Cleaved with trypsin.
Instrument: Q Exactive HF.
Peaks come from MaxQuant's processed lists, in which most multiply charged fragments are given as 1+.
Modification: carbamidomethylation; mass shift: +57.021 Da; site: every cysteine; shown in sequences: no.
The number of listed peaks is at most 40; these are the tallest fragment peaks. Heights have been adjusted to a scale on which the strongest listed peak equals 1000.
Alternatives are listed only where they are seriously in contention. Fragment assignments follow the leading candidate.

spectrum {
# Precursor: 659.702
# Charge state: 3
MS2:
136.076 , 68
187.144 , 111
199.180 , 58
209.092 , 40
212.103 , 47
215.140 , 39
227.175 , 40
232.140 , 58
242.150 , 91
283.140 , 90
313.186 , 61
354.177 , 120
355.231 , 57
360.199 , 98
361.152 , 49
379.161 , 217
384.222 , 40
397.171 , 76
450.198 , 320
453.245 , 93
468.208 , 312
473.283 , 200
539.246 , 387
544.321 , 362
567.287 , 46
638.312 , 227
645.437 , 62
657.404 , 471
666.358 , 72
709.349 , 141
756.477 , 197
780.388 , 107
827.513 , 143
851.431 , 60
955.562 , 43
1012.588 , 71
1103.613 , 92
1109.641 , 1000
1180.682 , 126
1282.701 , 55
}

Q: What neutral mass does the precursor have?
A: 1976.084 Da, i.e. (m/z − 1.00728) × 3.

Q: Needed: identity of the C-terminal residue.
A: The residue is arginine (R).

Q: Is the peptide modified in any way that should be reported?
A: No, none to report.

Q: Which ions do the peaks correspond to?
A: y2 (232.140), y3 (360.199), y4 (473.283), y5 (544.321), y6 (657.404), y7 (756.477), y8 (827.513), y10 (955.562), y11 (1012.588), y12 (1109.641), y13 (1180.682), b2-17 (209.092), b4-17 (397.171), b5-17 (468.208), b6-17 (539.246), b7-17 (638.312), b8-17 (709.349), b9-17 (780.388), b10-17 (851.431), PGG internal (212.103), LQ internal (242.150), APGG internal (283.140), ALQ internal (313.186), PGGAA internal (354.177), AAVL internal (355.231), PGGAAV internal (453.245)

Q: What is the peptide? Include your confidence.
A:
* QPSTAAVAAAPGGAAVLALQGR (99%)

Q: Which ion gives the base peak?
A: The ion at m/z 1109.641 is y12, corresponding to the last 12 residues (PGGAAVLALQGR), charge 1+.

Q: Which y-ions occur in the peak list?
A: y2, y3, y4, y5, y6, y7, y8, y10, y11, y12 and y13.

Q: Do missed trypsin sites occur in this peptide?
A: Missed cleavages: none.

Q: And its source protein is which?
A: AT-hook motif nuclear-localized protein 19 (AHL19, Q9SR17), residues 151 to 172.